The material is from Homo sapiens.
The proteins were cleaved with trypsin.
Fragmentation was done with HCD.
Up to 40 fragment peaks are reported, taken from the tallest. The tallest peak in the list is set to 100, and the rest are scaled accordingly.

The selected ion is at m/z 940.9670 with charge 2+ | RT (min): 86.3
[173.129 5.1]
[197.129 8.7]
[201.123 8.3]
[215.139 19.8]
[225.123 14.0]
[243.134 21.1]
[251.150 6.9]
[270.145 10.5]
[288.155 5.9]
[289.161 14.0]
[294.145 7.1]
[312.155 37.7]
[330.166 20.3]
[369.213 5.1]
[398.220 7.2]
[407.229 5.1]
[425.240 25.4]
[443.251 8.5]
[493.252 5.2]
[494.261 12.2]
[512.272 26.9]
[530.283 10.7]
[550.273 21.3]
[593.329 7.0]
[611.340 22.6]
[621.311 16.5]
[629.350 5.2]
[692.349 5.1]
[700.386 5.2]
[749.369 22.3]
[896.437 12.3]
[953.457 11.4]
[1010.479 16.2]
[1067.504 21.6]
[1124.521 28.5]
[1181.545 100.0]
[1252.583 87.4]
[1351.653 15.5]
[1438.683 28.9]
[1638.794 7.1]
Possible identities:
* (ac)-SISISVAGGGGGFGAAGGFGGR (prob. 99%)
Modified residues: acetylation on the N-terminus | Molecular formula: C81H125N25O27 | Calculated mass: 1879.9177 Da | Precursor error: +0.9 ppm | Explained intensity: 92% | Backbone bonds with an ion: 17 of 21 | Species: Homo sapiens | Measured neutral mass: 1879.919 Da | Stretches of unproven order: S1-I2, G18-F19, G20-R22
Peak labels:
173.129 → int. IS-CO
201.123 → int. IS
215.139 → a2
225.123 → b2-H2O
243.134 → b2
270.145 → int. SIS-H2O
288.155 → int. SIS
289.161 → y3
312.155 → b3-H2O
330.166 → b3
425.240 → b4-H2O
443.251 → b4
493.252 → y5
512.272 → b5-H2O
530.283 → b5
550.273 → y6
611.340 → b6-H2O
621.311 → y7
629.350 → b6
692.349 → y8
700.386 → b7
749.369 → y9
896.437 → y10
953.457 → y11
1010.479 → y12
1067.504 → y13
1124.521 → y14
1181.545 → y15
1252.583 → y16
1351.653 → y17
1438.683 → y18
1638.794 → y20